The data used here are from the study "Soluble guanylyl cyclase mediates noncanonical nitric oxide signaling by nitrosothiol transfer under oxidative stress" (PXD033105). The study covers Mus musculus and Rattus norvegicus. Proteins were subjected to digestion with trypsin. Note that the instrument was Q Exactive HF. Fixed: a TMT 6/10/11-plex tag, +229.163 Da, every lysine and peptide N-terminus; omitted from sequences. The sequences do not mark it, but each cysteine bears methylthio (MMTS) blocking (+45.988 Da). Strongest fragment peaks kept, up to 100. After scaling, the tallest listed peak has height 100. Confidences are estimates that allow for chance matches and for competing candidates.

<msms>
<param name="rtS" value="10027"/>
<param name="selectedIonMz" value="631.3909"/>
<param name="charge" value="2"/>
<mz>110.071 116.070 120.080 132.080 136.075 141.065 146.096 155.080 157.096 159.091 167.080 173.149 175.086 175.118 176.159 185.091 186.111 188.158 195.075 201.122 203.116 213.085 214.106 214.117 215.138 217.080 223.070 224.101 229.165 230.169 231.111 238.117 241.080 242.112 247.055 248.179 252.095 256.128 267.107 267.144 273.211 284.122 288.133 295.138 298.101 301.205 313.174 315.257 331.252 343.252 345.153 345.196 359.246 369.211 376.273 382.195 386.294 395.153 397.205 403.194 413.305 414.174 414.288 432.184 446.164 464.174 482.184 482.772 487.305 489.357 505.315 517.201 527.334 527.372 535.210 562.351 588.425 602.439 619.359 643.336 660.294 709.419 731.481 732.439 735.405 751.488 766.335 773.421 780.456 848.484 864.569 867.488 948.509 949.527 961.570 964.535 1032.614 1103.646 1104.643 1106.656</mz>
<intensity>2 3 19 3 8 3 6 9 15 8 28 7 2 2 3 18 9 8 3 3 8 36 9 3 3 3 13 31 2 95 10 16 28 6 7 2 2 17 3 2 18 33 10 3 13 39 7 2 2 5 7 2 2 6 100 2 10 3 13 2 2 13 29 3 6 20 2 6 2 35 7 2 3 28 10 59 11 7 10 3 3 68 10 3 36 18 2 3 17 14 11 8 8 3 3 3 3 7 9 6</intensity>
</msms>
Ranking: {"AILPCIK": "toss-up, 45%", "AIIPCIK": "toss-up, 45%"}
The sequence fits with Ile and with Leu.
Neutral mass: 1260.767 Da
Peak annotations for the leading candidate: 376.27 = y1; 230.17 = intact tag; 301.21 = b1; 735.41 = y4; 489.36 = y2; 414.29 = b2; 527.37 = b3; 273.21 = a1; 848.48 = y5; 386.29 = a2; 961.57 = y6; 773.42 = b5; 359.25 = y1-NH3